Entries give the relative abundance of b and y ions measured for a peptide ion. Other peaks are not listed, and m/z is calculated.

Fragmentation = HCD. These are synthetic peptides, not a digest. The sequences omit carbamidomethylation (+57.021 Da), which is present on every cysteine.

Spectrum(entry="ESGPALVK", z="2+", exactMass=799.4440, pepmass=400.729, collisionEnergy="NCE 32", peakList=[(147.113, 82, "y1"), (217.082, 4, "b2"), (246.181, 81, "y2"), (264.181, 100, "y5(2+)"), (274.103, 1, "b3"), (292.692, 16, "y6(2+)"), (336.208, 2, "y7(2+)"), (359.265, 40, "y3"), (430.302, 66, "y4"), (442.193, 1, "b5"), (527.355, 37, "y5"), (555.277, 1, "b6"), (584.377, 43, "y6"), (671.409, 13, "y7")])

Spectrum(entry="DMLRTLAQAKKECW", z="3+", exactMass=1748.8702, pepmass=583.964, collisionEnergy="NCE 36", peakList=[(205.097, 75, "y1"), (247.075, 26, "b2"), (309.157, 16, "b5(2+)"), (365.128, 32, "y2"), (365.699, 5, "b6(2+)"), (375.684, 4, "y5(2+)"), (401.218, 10, "b7(2+)"), (411.202, 16, "y6(2+)"), (475.232, 6, "y7(2+)"), (510.750, 8, "y8(2+)"), (516.260, 25, "b4"), (617.308, 69, "b5"), (622.265, 39, "y4"), (628.861, 16, "b11(2+)"), (693.382, 33, "b12(2+)"), (695.867, 7, "y11(2+)"), (730.392, 71, "b6"), (750.360, 42, "y5"), (752.409, 41, "y12(2+)"), (801.429, 100, "b7"), (821.397, 49, "y6"), (929.487, 41, "b8"), (949.456, 11, "y7"), (1000.524, 23, "b9"), (1128.619, 19, "b10")])

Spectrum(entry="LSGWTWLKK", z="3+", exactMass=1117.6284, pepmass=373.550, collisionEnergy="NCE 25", peakList=[(147.113, 18, "y1"), (194.650, 1, "y3(2+)"), (201.123, 10, "b2"), (275.208, 16, "y2"), (287.689, 1, "y4(2+)"), (338.213, 3, "y5(2+)"), (388.292, 14, "y3"), (431.253, 18, "y6(2+)"), (444.224, 1, "b4"), (459.763, 41, "y7(2+)"), (503.279, 100, "y8(2+)"), (545.272, 1, "b5"), (574.371, 23, "y4"), (675.419, 50, "y5"), (731.351, 2, "b6"), (861.498, 8, "y6"), (918.520, 3, "y7")])

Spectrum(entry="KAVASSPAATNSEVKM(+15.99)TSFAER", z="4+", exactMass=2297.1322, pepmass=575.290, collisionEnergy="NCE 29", peakList=[(175.119, 23, "y1"), (200.139, 4, "b2"), (299.208, 7, "b3"), (304.162, 8, "y2"), (321.184, 13, "b7(2+)"), (356.703, 7, "b8(2+)"), (370.245, 8, "b4"), (375.199, 17, "y3"), (442.745, 7, "b10(2+)"), (457.277, 13, "b5"), (493.242, 14, "y8(2+)"), (522.267, 36, "y4"), (542.776, 22, "y9(2+)"), (543.283, 20, "b12(2+)"), (544.309, 100, "b6"), (585.617, 54, "y16(3+)"), (607.298, 12, "y10(2+)"), (609.299, 22, "y5"), (650.814, 47, "y11(2+)"), (667.318, 7, "y19(3+)"), (707.835, 57, "y12(2+)"), (710.347, 18, "y6"), (712.399, 64, "b8"), (758.359, 65, "y13(2+)"), (783.436, 31, "b9"), (793.878, 80, "y14(2+)"), (829.396, 32, "y15(2+)"), (857.382, 18, "y7"), (877.923, 14, "y16(2+)"), (884.484, 8, "b10"), (985.477, 8, "y8")])

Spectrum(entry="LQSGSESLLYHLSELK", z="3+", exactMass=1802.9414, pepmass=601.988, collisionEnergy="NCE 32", peakList=[(147.113, 52, "y1"), (242.150, 65, "b2"), (260.197, 63, "y2"), (476.271, 31, "y4"), (589.356, 28, "y5"), (601.843, 60, "y10(2+)"), (666.364, 13, "y11(2+)"), (726.414, 59, "y6"), (738.391, 21, "y13(2+)"), (772.883, 16, "b14(2+)"), (781.907, 100, "y14(2+)"), (889.478, 92, "y7"), (1002.562, 79, "y8"), (1115.646, 17, "y9"), (1202.678, 17, "y10")])

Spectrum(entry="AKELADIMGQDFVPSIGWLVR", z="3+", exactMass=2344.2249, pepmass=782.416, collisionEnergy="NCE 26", peakList=[(175.119, 2, "y1"), (200.139, 2, "b2"), (274.187, 1, "y2"), (329.182, 1, "b3"), (387.271, 1, "y3"), (442.266, 3, "b4"), (464.274, 42, "y8(2+)"), (513.303, 2, "b5"), (513.808, 3, "y9(2+)"), (529.271, 1, "b10(2+)"), (573.351, 2, "y4"), (586.784, 5, "b11(2+)"), (628.330, 2, "b6"), (630.372, 11, "y5"), (660.319, 4, "b12(2+)"), (709.853, 2, "b13(2+)"), (741.414, 4, "b7"), (743.456, 5, "y6"), (830.488, 7, "y7"), (872.455, 4, "b8"), (927.541, 100, "y8"), (1026.609, 5, "y9"), (1057.535, 2, "b10"), (1172.562, 7, "b11"), (1173.678, 1, "y10"), (1288.705, 1, "y11"), (1319.630, 9, "b12"), (1418.698, 12, "b13")])

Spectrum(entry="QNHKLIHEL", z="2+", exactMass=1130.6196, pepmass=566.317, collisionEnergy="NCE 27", peakList=[(243.109, 22, "b2"), (261.145, 22, "y2"), (398.203, 100, "y3"), (436.248, 42, "b7(2+)"), (445.266, 75, "y7(2+)"), (500.770, 85, "b8(2+)"), (502.288, 30, "y8(2+)"), (511.287, 31, "y4"), (752.466, 50, "y6"), (871.490, 30, "b7"), (889.525, 45, "y7")])

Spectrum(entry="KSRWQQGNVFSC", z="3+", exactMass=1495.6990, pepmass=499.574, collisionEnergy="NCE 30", peakList=[(179.048, 100, "y1"), (266.081, 77, "y2"), (343.690, 1, "b5(2+)"), (372.235, 1, "b3"), (407.720, 1, "b6(2+)"), (413.149, 3, "y3"), (436.230, 1, "b7(2+)"), (493.252, 33, "b8(2+)"), (542.786, 55, "b9(2+)"), (616.320, 21, "b10(2+)"), (659.836, 11, "b11(2+)"), (686.373, 2, "b5"), (814.432, 2, "b6"), (871.453, 1, "b7"), (985.496, 3, "b8"), (1084.565, 3, "b9")])

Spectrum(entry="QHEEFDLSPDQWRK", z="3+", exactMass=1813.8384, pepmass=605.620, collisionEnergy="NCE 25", peakList=[(147.113, 1, "y1"), (266.125, 7, "b2"), (309.180, 11, "y4(2+)"), (393.656, 2, "b6(2+)"), (395.167, 3, "b3"), (415.219, 100, "y6(2+)"), (450.198, 2, "b7(2+)"), (458.735, 32, "y7(2+)"), (489.293, 6, "y3"), (493.714, 2, "b8(2+)"), (515.277, 59, "y8(2+)"), (572.791, 7, "y9(2+)"), (617.352, 10, "y4"), (646.325, 11, "y10(2+)"), (671.278, 2, "b5"), (710.846, 18, "y11(2+)"), (732.379, 10, "y5"), (775.368, 64, "y12(2+)"), (786.305, 17, "b6"), (829.432, 87, "y6"), (834.874, 3, "b13(2+)"), (843.897, 5, "y13(2+)"), (899.389, 12, "b7"), (916.464, 17, "y7"), (986.421, 10, "b8"), (1029.548, 2, "y8")])

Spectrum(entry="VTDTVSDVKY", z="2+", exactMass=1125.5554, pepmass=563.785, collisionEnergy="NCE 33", peakList=[(182.081, 9, "y1"), (201.123, 56, "b2"), (310.176, 53, "y2"), (316.150, 14, "b3"), (409.245, 30, "y3"), (417.198, 20, "b4"), (514.251, 2, "y9(2+)"), (516.266, 4, "b5"), (524.271, 10, "y4"), (611.304, 50, "y5"), (710.372, 26, "y6"), (718.325, 11, "b7"), (811.420, 34, "y7"), (817.394, 1, "b8"), (926.447, 100, "y8"), (1027.494, 72, "y9")])

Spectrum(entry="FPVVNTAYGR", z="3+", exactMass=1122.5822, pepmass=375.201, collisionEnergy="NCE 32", peakList=[(175.119, 43, "y1"), (198.106, 2, "y3(2+)"), (232.140, 75, "y2"), (245.128, 19, "b2"), (344.197, 14, "b3"), (395.204, 100, "y3"), (443.265, 8, "b4"), (466.241, 19, "y4"), (557.308, 4, "b5"), (567.289, 1, "y5")])